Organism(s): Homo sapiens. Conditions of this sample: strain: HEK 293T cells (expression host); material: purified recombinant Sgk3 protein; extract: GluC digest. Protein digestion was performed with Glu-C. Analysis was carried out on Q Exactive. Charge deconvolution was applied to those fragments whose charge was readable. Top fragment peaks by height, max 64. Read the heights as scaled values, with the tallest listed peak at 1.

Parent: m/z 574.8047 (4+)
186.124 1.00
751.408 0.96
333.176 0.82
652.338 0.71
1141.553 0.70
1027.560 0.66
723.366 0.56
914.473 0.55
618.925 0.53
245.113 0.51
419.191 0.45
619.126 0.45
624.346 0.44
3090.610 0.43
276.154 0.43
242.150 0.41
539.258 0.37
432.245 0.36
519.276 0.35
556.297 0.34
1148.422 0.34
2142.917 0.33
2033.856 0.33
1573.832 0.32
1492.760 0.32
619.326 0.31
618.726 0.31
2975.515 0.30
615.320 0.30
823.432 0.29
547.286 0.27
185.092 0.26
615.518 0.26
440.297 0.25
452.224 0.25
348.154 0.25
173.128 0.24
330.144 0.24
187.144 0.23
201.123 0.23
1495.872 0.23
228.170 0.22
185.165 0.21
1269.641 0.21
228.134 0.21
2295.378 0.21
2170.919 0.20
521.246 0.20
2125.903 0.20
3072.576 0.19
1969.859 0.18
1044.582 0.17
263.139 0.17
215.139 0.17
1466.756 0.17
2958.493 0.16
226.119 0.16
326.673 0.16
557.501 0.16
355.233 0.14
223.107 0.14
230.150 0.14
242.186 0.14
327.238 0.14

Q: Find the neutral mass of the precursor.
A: Taking the proton mass 1.00728 off the m/z and then multiplying by 4 gives 2295.190 Da.

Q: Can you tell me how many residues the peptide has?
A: Number of residues: 21.

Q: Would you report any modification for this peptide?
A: None.

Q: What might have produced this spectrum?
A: KGEHSIVYLKPSYAFGSVGKE 99%

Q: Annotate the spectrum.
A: 276.154: y2; 333.176: y3; 432.245: y4; 519.276: y5; 723.366: y7; 1141.553: y11; 1269.641: y12; 186.124: b2; 452.224: b4; 539.258: b5; 652.338: b6; 326.673: b6^2+; 751.408: b7; 914.473: b8; 1027.560: b9; 1573.832: b14; 521.246: b5-18; 624.346: a6; 173.128: internal SI-28; 185.092: internal PS; 201.123: internal SI; 242.186: internal LK; 263.139: internal VY; 330.144: internal PSY-18; 348.154: internal PSY; 419.191: internal PSYA

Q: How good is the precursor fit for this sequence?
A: Calculated m/z 574.8048 implies an error of -0.1 ppm.